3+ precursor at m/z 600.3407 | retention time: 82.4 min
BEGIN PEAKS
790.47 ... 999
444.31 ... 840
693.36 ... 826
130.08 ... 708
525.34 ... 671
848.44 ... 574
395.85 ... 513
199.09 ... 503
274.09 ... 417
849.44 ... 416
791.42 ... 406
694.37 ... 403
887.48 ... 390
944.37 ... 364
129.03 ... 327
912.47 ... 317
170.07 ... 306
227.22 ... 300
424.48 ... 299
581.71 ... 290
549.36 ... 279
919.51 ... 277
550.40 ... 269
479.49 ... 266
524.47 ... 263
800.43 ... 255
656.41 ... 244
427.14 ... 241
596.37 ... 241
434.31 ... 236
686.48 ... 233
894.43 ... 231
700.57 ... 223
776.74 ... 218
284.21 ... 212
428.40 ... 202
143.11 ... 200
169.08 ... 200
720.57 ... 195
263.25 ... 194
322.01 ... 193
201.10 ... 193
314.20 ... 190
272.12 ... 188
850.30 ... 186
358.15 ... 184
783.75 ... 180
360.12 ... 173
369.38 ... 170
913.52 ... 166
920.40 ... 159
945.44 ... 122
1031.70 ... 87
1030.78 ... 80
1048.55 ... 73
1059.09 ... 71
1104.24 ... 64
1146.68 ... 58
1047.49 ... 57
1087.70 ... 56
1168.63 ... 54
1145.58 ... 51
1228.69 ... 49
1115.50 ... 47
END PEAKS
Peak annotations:
272.12  y(2)
525.34  y(5)
263.25  y(5)++
596.37  y(6)
693.36  y(7)
790.47  y(8)
395.85  y(8)++
887.48  y(9)
444.31  y(9)++
944.37  y(10)
227.22  b(2)
427.14  b(4)
912.47  b(9)
686.48  b(14)++
894.43  b(9)-H2O
199.09  a(2)
428.40  b(8)++ or y(4)
694.37  y(7) M+1
791.42  y(8) M+1
913.52  b(9) M+1
945.44  y(10) M+1
Candidates:
- LLAELDLSGPPPAPGVPR (very high, 99%)
PTMs: none
Chemical formula: C82H135N21O24
Mass error: +0.8 ppm
Protein: GTP-binding protein REM 2 (Rem2, Q8VEL9)
Neutral mass: 1798.000 Da
Order not fixed by the main ion series: A3-E4, L5-S8, G15-V16, P17-R18

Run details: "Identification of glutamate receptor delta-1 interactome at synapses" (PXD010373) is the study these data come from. The biological source of the sample is Mus musculus. Conditions of this sample: strain: Swiss; material: brain synaptic membrane fraction; time: postnatal day 15; extract: immunoprecipitation, on-bead tryptic digest. The protein sample was treated with trypsin for digestion. Peptides were fragmented with HCD and the spectra were recorded on Orbitrap Fusion Lumos. Fragment tolerance: 0.5 m/z.